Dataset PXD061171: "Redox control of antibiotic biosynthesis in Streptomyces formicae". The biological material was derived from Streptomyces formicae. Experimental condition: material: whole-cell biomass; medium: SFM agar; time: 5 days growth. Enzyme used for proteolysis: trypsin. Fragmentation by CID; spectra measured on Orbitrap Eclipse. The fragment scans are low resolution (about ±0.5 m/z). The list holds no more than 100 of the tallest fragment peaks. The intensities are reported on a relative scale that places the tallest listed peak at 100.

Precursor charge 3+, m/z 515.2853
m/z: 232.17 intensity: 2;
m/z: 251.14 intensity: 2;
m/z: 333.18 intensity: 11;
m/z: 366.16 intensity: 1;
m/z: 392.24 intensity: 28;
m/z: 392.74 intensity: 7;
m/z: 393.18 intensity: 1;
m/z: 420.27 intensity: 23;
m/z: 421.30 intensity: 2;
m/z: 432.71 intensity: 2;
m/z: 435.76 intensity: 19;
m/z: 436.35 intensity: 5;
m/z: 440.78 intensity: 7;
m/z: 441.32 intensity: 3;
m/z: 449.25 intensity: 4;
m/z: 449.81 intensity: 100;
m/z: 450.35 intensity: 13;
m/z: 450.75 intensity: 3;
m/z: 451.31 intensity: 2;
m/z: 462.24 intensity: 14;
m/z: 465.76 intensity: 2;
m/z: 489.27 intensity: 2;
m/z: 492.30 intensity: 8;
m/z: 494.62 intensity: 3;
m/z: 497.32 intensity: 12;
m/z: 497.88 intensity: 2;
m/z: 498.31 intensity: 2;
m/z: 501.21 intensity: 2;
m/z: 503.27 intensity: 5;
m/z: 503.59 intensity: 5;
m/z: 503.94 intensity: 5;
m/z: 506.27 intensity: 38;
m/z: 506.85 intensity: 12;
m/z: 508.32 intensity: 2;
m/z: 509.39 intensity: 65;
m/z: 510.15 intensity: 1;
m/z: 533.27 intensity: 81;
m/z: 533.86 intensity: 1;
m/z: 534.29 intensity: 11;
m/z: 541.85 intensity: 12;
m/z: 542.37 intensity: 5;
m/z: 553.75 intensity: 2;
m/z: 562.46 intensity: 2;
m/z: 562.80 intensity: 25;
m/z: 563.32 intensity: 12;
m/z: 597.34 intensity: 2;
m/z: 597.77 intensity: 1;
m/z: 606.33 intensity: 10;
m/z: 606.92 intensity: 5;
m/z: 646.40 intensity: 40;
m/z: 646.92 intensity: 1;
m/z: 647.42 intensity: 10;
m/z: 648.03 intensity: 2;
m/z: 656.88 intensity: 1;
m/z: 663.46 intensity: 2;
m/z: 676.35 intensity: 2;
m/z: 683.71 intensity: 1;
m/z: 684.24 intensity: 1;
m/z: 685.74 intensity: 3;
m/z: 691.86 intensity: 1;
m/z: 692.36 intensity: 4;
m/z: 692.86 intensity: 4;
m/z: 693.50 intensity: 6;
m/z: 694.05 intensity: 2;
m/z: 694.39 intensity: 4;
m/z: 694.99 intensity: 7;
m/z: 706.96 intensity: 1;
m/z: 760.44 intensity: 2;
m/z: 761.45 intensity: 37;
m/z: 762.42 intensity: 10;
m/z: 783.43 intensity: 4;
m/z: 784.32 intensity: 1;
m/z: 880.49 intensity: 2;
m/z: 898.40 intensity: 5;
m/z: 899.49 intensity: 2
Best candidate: (tmtpro)-DILDHLAETGR
ID confidence: secure
Molecular formula: C60[13C]7H111N17[15N]2O22
Calculated mass: 1542.8327 Da
Mass error: +0.9 ppm
Backbone bonds with an ion: 5 of 10
Protein: Abortive infection protein (KY5_4181c, A0A291QBW2)
Protein positions: 140-150
Taxon: Streptomyces formicae
Order taken from the database: I2-D4, H5-L6, T9-R11
Ion assignments: y8^2 or b5^2 at 449.81; y5 at 533.27; parent-H2O^3 at 509.39; y6 or b3 at 646.40; y9^2 or b6^2 at 506.27; b4 at 761.45; a1 or y7^2 at 392.24; y10^2 at 562.80; b1 at 420.27; y4 at 462.24; b7^2 at 541.85; b6-H2O^2 or y9-H2O^2 at 497.32; y3 at 333.18; b8^2 at 606.33; b4 M+1 at 762.42; y7 at 783.43; b1 M+1 at 421.30; y7 M+1 at 784.32